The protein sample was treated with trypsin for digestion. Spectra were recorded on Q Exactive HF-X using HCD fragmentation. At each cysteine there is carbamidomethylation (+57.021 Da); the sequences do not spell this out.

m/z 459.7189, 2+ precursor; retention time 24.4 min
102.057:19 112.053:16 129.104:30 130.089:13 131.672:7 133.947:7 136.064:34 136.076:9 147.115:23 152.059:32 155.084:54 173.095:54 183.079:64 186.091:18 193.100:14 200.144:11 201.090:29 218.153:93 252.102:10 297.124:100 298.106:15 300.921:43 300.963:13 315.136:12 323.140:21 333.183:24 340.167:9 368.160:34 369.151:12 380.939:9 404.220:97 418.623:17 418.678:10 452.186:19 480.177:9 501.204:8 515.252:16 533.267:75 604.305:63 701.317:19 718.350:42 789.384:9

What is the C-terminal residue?
Lysine, symbol K.

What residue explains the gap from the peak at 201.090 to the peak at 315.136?
That is a gap of 114.046, so it matches asparagine (N) (residue mass 114.043).

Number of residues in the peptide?
Residue count: 9.

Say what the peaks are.
297.124 b3-H2O; 404.220 y4; 218.153 y2; 533.267 y5; 183.079 b2-H2O; 604.305 y6; 173.095 a2; 718.350 y7; 368.160 b4-H2O; 129.104 y1-H2O; 201.090 b2; 333.183 y3; 147.115 y1; 102.057 a1; 701.317 y7-NH3; 186.091 int. AN; 515.252 y5-H2O; 298.106 b3-NH3; 130.089 y1-NH3; 315.136 b3; 369.151 b4-NH3; 200.144 y2-H2O; 789.384 y8

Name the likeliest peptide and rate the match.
{"EANAEADAK": 0.99}

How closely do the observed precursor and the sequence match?
By calculation the m/z is 459.7118, which means an error of +15.5 ppm.

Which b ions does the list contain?
b2 and b3.

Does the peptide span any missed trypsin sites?
No site was missed.